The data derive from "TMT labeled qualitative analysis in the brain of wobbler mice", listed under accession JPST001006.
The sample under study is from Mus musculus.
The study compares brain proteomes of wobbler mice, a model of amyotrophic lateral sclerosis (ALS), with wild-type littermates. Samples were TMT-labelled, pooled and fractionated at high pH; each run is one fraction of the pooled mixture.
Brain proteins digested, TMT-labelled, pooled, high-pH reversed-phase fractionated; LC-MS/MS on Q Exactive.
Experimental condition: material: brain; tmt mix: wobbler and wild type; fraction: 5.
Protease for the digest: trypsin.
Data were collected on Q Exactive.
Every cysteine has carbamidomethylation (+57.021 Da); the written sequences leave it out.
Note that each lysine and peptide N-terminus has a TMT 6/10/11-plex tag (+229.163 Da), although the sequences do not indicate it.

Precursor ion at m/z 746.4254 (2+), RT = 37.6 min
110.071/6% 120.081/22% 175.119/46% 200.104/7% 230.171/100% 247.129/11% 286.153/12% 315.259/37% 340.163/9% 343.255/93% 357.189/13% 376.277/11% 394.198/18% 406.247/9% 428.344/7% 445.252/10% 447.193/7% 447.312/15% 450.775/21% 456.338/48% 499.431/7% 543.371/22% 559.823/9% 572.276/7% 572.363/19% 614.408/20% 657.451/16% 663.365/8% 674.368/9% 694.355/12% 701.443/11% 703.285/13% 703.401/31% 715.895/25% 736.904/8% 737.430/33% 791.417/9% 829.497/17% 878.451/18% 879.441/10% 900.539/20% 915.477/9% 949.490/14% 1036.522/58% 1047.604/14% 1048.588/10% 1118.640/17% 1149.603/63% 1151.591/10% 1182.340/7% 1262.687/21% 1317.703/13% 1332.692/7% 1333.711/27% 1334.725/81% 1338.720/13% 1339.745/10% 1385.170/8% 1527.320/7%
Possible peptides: {"LLSASQAFAAQR": "99%"}
Modified residues: only the fixed ones
Elemental formula: C63[13C]4H111N18[15N]O19
Monoisotopic mass: 1490.8408 Da
Matched intensity: 59%
Backbone bonds with an ion: 10 of 11
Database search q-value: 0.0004
Organism: Mus musculus
Neutral mass: 1490.836 Da
Order taken from the database: A10-Q11
Peak assignments:
| m/z | ion |
|---|---|
| 120.081 | imm F |
| 175.119 | y1 |
| 200.104 | internal-QA |
| 230.171 | tag ion |
| 286.153 | y2-17 |
| 315.259 | a1 |
| 343.255 | b1 |
| 357.189 | y3-17 |
| 428.344 | a2 |
| 445.252 | y4 |
| 456.338 | b2 |
| 543.371 | b3 |
| 614.408 | b4 |
| 663.365 | y6 |
| 701.443 | b5 |
| 737.430 | parent-18^2+ |
| 791.417 | y7 |
| 829.497 | b6 |
| 878.451 | y8 |
| 900.539 | b7 |
| 949.490 | y9 |
| 1036.522 | y10 |
| 1047.604 | b8 |
| 1118.640 | b9 |
| 1149.603 | y11 |